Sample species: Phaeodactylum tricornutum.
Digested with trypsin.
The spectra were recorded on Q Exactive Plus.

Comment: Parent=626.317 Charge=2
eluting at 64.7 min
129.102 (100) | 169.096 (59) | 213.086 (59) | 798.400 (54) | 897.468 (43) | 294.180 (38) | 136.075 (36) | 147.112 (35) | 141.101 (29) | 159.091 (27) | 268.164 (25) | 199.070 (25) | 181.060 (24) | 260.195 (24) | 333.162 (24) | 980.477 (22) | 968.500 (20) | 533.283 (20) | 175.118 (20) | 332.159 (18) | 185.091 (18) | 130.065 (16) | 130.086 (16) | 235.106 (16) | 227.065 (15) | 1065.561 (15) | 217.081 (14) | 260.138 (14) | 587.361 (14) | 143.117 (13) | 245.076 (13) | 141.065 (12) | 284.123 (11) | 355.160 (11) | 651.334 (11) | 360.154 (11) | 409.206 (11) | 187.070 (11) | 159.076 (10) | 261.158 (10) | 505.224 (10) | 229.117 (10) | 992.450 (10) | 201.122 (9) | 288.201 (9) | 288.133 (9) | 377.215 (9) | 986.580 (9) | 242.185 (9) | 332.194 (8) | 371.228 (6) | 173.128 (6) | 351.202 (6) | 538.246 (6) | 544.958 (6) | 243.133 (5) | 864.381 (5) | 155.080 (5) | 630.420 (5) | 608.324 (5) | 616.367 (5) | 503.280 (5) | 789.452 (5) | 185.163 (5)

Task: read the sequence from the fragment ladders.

The precursor at m/z 626.317 with charge 2+ has a neutral mass of 1250.619 Da.

The y series goes from the C-terminus, and its starting value is water plus a proton (19.018):
y1 147.112: +128.094 = K
y2 294.180: +147.068 = F
y3 409.206: +115.026 = D
y4 538.246: +129.040 = E
y5 651.334: +113.088 = L/I
y6 798.400: +147.066 = F
y7 897.468: +99.068 = V
y8 968.500: +71.032 = A
y9 1065.561: +97.061 = P
The gap from the last y ion to the whole peptide (MH+) is 186.07, which corresponds to a mass that would fit W, or A + D, or E + G

b series, read from the N-terminus, starting from a proton (1.007):
b? 187.070: +186.063 = a mass that would fit W, or A + D, or E + G
b? 284.123: +97.053 = P
b? 355.160: +71.037 = A

Result: [gap 186.063]PAVFLEDFK, incomplete where a mass is shown. L is written for L/I.

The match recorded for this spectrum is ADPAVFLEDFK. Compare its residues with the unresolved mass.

The gap of 186.063 is AD, calculated 186.064.
Total: 1250.618 Da calculated, 1250.619 Da from the precursor.

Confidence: 99%
Peak labels:
129.102 y1-H2O
130.086 y1-NH3
147.112 y1
159.076 a2
187.070 b2
268.164 int PAV
284.123 b3
294.180 y2
355.160 b4
409.206 y3
505.224 int FLED
533.283 y9 2+
538.246 y4
651.334 y5
798.400 y6
897.468 y7
968.500 y8
1065.561 y9